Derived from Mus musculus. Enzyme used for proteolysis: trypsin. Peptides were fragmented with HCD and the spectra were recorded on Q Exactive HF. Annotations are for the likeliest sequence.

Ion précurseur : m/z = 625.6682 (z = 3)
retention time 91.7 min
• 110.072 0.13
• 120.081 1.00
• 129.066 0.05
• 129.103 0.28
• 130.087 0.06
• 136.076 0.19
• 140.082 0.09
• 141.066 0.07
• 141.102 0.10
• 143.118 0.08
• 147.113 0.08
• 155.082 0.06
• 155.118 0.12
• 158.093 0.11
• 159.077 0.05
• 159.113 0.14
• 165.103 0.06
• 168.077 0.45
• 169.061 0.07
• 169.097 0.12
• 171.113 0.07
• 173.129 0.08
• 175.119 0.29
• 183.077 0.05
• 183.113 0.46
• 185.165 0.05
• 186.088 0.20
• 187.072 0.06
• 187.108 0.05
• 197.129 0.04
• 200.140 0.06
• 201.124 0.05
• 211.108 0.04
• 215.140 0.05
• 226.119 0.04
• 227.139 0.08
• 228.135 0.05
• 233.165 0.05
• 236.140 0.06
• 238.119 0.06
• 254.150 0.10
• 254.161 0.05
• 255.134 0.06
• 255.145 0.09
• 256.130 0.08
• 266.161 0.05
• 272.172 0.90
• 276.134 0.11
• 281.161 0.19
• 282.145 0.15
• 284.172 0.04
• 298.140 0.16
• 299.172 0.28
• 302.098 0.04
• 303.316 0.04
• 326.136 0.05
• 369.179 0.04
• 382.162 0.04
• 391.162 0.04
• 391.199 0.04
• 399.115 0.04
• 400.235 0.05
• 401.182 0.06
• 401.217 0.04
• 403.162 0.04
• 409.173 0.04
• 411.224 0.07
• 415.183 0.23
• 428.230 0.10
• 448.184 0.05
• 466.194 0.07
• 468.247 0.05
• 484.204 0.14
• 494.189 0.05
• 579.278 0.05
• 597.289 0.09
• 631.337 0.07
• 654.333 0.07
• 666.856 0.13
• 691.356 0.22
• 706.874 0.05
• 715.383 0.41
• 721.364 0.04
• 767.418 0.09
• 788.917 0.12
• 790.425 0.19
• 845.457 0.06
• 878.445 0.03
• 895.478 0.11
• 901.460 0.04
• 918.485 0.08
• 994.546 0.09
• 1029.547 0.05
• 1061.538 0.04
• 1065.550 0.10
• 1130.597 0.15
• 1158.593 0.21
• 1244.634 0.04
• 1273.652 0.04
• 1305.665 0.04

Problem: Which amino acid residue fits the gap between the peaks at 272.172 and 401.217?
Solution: The observed gap, 129.045, agrees with the residue mass of glutamate (E), 129.043.

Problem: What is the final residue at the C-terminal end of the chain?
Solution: It is arginine (R).

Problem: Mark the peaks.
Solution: imm(F) 120.081, y2 272.172, b2-H2O 168.077, y12 2+ 715.383, y1 175.119, b3 299.172, b2 186.088, b3-H2O 281.161, imm(Y) 136.076, b3-NH3 282.145, y11 2+ 666.856, int. PA 169.097, y13 2+ 788.917, y7-NH3 895.478, a2 158.093, int. PA-CO 141.102, b4-H2O 428.230, y6-NH3 767.418, y8-NH3 994.546, y2-NH3 255.145, int. GI-CO 143.118, int. PAS 256.130, y5-NH3 654.333, int. AS-H2O 141.066, b2-NH3 169.061, y10 2+ 631.337, int. GI 171.113, int. PAS-H2O 238.119, y14 2+ 845.457, int. VQ-CO 200.140, y12-NH3 2+ 706.874, int. AS 159.077, int. VQ 228.135, y2-H2O 254.161, int. YVQ 391.199, y10-NH3 1244.634, y3 401.217

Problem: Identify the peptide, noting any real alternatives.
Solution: QGIFPASYVQINREPR (confident)

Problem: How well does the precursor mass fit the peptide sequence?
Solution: m/z calculated: 625.6672. Resulting error: +1.5 ppm.